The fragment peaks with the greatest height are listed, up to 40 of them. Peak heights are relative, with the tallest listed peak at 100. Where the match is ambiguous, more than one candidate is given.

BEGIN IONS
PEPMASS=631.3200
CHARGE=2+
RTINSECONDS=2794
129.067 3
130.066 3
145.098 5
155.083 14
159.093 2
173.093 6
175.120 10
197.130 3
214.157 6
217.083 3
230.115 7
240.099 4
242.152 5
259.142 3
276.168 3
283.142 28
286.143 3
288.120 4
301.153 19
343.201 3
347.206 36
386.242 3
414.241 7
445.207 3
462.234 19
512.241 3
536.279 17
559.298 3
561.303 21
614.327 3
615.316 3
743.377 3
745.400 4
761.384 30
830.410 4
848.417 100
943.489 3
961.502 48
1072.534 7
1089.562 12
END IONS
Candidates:
- ATQLSEAVDATR (0.90)
Modified residues: none
Monoisotopic mass: 1260.6310 Da
Intensity explained: 94%
Bonds covered: 9 of 11
From protein: Perilipin-3 (PLIN3, O60664)
Protein positions: 144-155
Taxon: Homo sapiens
Neutral mass: 1260.625 Da
Order taken from the database: A1-T2, E6-A7
Peaks accounted for: y1 175.120; y2 276.168; y3 347.206; y4 462.234; y5 561.303; y7 761.384; y8 848.417; y9 961.502; y10 1089.562; b2 173.093; b3 301.153; b4 414.241; y2-NH3 259.142; y4-NH3 445.207; y6-H2O 614.327; y6-NH3 615.316; y7-H2O 743.377; y8-H2O 830.410; y9-H2O 943.489; y10-NH3 1072.534; y10-H2O(2+) 536.279; b2-H2O 155.083; b3-H2O 283.142; a2 145.098; a4 386.242; int QL-CO 214.157; int SE 217.083; int TQ 230.115; int QL 242.152; int AVD 286.143; int SEA 288.120; int TQL 343.201

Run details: Sample source (organism): Homo sapiens. Fragmentation: HCD.